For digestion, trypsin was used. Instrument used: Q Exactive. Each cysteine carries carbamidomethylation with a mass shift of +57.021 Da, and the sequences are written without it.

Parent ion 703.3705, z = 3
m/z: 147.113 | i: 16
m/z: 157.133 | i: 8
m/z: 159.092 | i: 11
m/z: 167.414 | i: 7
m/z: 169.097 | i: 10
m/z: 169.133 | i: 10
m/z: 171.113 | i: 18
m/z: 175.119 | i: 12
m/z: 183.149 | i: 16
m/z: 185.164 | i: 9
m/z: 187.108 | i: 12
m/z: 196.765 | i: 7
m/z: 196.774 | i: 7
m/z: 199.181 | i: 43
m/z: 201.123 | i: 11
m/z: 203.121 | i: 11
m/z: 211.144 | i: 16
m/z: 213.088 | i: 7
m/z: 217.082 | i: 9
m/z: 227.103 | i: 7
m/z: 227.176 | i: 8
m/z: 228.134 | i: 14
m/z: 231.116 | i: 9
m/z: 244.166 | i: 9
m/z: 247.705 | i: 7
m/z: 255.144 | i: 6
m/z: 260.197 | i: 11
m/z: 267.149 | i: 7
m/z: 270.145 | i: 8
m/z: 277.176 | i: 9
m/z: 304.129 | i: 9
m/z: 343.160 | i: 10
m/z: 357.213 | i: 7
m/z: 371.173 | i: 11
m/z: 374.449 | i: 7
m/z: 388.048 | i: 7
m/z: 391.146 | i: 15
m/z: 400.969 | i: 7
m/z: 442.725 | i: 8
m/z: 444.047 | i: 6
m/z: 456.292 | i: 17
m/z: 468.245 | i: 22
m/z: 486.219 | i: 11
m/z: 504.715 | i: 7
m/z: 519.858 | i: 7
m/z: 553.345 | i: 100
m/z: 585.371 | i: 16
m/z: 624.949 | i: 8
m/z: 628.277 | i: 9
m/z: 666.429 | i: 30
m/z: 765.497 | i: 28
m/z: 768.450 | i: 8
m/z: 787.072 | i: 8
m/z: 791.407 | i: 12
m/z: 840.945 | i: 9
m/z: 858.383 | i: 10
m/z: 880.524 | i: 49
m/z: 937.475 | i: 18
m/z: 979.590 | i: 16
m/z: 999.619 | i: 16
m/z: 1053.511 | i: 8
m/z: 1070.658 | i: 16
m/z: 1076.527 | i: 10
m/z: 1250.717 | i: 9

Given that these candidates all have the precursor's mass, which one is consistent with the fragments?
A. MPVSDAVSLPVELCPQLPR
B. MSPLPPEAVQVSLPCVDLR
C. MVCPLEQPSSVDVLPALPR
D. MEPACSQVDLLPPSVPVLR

Answer: C (MVCPLEQPSSVDVLPALPR).

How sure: secure, 99%
Ion assignments:
* 553.345 = y5
* 880.524 = y8
* 666.429 = y6
* 765.497 = y7
* 468.245 = int. PLEQ
* 456.292 = y4
* 979.590 = y9
* 391.146 = b3
* 175.119 = y1
* 371.173 = int. CPL
* 203.121 = a2
* 486.219 = int. PSSVD
* 858.383 = b7
* 277.176 = y5^2
* 231.116 = b2
* 1250.717 = y12
* 255.144 = y2-NH3